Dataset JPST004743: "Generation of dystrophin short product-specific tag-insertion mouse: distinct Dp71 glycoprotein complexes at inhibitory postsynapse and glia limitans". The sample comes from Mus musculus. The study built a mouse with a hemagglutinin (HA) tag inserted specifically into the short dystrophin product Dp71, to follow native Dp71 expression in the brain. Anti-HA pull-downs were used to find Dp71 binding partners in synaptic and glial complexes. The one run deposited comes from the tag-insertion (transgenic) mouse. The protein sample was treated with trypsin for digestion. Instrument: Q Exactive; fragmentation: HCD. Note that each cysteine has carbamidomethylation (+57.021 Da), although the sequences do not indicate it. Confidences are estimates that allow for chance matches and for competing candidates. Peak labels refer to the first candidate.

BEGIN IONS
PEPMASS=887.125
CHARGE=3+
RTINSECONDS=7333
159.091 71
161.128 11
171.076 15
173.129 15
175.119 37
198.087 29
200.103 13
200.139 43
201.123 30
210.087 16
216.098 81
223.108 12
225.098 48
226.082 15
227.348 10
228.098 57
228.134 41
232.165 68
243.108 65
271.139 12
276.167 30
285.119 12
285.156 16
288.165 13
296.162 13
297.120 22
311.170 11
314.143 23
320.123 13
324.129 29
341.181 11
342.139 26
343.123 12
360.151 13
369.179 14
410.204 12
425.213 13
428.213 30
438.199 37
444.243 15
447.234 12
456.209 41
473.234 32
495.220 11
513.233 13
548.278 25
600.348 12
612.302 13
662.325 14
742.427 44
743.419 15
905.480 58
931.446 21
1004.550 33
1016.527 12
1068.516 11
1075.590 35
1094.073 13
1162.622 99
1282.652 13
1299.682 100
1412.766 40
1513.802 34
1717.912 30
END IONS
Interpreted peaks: none made
Candidate peptides: none found